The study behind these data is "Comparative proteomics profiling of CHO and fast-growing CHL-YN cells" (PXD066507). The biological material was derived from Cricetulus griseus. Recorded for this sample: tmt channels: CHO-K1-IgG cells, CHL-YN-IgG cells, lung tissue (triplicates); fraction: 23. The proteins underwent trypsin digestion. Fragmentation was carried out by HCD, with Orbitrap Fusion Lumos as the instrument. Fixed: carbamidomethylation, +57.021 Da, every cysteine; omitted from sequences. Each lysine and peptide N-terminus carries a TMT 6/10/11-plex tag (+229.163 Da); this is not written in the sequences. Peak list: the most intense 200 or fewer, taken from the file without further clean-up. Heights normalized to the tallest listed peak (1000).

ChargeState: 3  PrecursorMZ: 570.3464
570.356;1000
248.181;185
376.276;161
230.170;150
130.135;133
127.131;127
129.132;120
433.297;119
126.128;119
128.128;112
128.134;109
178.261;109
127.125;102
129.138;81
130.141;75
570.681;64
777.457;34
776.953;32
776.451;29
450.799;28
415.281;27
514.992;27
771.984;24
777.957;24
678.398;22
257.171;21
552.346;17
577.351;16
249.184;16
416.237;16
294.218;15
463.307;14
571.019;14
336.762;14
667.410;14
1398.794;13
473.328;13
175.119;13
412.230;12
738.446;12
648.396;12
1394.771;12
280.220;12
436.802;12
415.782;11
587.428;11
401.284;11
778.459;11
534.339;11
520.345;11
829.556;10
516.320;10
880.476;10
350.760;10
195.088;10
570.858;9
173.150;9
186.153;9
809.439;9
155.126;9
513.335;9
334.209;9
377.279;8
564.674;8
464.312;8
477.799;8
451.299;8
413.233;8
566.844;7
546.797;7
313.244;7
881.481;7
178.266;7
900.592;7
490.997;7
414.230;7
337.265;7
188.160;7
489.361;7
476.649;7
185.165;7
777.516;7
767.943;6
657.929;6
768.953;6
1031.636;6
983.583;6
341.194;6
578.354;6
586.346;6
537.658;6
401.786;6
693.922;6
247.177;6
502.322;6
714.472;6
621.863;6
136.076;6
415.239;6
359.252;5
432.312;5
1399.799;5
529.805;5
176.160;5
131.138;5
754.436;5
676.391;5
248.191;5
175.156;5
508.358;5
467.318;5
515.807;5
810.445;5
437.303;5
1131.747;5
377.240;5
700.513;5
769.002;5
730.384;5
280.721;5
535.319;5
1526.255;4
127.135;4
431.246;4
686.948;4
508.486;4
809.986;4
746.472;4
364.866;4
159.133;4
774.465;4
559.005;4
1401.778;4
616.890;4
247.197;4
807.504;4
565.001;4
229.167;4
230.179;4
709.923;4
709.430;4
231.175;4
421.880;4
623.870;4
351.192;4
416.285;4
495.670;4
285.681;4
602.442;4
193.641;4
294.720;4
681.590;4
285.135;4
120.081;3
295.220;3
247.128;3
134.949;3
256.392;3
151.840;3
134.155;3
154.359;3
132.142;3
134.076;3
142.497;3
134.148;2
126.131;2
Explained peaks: tag reporter (126.128); tag reporter (126.131); tag reporter (127.125); tag reporter (127.131); tag reporter (127.135); tag reporter (128.128); tag reporter (128.134); tag reporter (129.132); tag reporter (129.138); tag reporter (130.135); tag reporter (130.141); tag reporter (131.138); tag ion (230.170); tag ion 13C (231.175); b1(2+) (294.218); b1(2+) 13C (294.720); b2(2+) (350.760); y1-NH3 (359.252); y1 (376.276); y1 13C (377.279); b3(2+) (415.281); b3(2+) 13C (415.782); b3(2+) 13C2 (416.285); b4(2+) (450.799); b4(2+) 13C (451.299); y2 (463.307); y2 13C (464.312); b5(2+) (516.320); precursor-NH3(3+) (564.674); b6(2+) (566.844); y3 (577.351); y3 13C (578.354); b1 (587.428); b7(2+) (623.870); y4 (678.398); b2 (700.513); y5 (809.439); y5 13C (810.445); b3 (829.556); y6 (880.476); y6 13C (881.481); b4 (900.592); b5 (1031.636)
Possible identities:
- KLEAMTNSK 99%
PTMs: only the fixed ones | Molecular formula: C66[13C]12H136N15[15N]3O21S | Calculated monoisotopic mass: 1708.0162 Da | Share of listed intensity explained: 40% | Bonds covered: 8 of 8 | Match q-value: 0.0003